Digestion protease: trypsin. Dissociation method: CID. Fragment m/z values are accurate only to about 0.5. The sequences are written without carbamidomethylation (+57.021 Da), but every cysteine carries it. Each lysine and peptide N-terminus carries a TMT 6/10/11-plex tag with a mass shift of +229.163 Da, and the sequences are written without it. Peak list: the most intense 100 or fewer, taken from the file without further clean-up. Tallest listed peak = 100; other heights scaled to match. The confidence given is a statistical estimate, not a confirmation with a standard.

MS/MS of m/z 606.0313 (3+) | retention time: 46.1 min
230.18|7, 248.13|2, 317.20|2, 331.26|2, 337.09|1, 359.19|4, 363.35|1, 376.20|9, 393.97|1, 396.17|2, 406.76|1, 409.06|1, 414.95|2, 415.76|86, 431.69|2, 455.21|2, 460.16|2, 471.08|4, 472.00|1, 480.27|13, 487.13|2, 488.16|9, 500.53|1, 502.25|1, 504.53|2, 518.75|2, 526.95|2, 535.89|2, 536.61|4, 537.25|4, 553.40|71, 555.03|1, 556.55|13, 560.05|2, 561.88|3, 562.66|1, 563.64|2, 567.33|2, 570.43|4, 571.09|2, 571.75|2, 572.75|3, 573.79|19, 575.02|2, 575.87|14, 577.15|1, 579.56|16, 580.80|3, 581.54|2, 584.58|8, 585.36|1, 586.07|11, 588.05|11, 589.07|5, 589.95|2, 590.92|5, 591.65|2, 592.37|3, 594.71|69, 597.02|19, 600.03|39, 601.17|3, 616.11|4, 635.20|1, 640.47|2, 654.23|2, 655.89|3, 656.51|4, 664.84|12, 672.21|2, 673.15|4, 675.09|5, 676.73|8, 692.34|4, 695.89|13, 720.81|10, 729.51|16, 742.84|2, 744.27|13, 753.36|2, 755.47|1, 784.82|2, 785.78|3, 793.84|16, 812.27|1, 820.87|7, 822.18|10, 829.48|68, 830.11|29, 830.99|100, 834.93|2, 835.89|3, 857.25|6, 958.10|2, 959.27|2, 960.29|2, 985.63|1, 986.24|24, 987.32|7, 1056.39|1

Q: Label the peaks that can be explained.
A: 376.20 is y1 +K | 415.76 is y3^2 +PK | 480.27 is y4^2 +E | 664.84 is y7^2 +QQL | 729.51 is y8^2 +E | 488.16 is b2 +EE | 616.11 is b3 +Q | 744.27 is b4 +Q | 857.25 is b5 +L | 986.24 is b6 +E | 600.03 is parent-H2O^3 | 987.32 is b6 iso1

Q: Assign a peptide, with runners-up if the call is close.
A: EEQQLEPKK, near certain